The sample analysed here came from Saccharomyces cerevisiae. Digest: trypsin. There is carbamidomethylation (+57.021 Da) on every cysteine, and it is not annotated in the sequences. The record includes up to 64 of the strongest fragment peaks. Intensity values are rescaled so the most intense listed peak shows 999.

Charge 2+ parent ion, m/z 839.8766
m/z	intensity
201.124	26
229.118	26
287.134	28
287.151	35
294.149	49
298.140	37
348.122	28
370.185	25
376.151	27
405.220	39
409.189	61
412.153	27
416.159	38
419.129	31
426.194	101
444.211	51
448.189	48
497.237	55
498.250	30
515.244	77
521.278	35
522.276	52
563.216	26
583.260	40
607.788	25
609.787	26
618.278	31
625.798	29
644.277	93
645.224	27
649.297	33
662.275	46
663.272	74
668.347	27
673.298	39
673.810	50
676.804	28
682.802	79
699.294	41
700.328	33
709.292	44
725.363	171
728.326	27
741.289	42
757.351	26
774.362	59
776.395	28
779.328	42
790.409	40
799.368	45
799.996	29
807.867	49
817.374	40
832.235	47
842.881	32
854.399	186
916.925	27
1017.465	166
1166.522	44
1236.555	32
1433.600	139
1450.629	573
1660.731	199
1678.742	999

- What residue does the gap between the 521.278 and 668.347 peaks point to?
  Measured gap 147.069 versus residue mass 147.068: a match to phenylalanine (F).

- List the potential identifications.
  EVSQAM[+15.9949]YEGFNLM[+15.9949]K
How sure: near certain, 99%

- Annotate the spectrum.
  201.12  a_2
229.12  b_2
287.13  internal SQA
294.15  y_2
298.14  b_3-H2O
426.19  b_4-H2O
444.21  b_4
497.24  b_5-H2O
515.24  b_5
521.28  y_4
618.28  y_10++
644.28  b_6-H2O
662.28  b_6
668.35  y_5
673.30  y_11-H2O++
725.36  y_6
790.41  y_7-CH4SO
854.40  y_7
1017.47  y_8
1433.60  y_12-NH3
1450.63  y_12
1678.74  prec

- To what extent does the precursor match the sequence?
  Theoretical m/z 839.8762; mass error +0.5 ppm.

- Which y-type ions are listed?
  y2, y4, y5, y6, y7, y8, y10 and y12.